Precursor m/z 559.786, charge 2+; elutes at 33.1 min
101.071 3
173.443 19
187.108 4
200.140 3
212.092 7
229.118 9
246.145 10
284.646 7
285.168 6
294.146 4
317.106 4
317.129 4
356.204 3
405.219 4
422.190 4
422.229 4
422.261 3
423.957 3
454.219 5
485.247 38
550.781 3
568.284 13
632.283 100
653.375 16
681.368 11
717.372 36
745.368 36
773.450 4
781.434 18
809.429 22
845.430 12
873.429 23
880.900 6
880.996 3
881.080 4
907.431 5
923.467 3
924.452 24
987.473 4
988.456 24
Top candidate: RQAEM(ox)LQNL (99%)
Calculated monoisotopic mass: 1117.5550 Da
Bonds covered: 7 of 8
Species: Homo sapiens
Peak identities:
101.071 3 imm(Q)
173.443 19 unknown
187.108 4 unknown
200.140 3 unknown
212.092 7 unknown
229.118 9 y2-17
246.145 10 y2
284.646 7 unknown
285.168 6 b2
294.146 4 unknown
317.106 4 unknown
317.129 4 unknown
356.204 3 b3
405.219 4 unknown
422.190 4 unknown
422.229 4 unknown
422.261 3 unknown
423.957 3 unknown
454.219 5 unknown
485.247 38 b4
550.781 3 prec-18^2
568.284 13 b5-64
632.283 100 b5
653.375 16 unknown
681.368 11 b6-64
717.372 36 a6
745.368 36 b6
773.450 4 unknown
781.434 18 unknown
809.429 22 b7-64
845.430 12 a7
873.429 23 b7
880.900 6 unknown
880.996 3 unknown
881.080 4 unknown
907.431 5 unknown
923.467 3 b8-64
924.452 24 unknown
987.473 4 b8
988.456 24 unknown

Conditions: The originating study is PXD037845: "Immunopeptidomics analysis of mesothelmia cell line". This sample is of Homo sapiens origin. The analysis was done without digesting the sample with a protease. Instrument for these spectra: Orbitrap Fusion.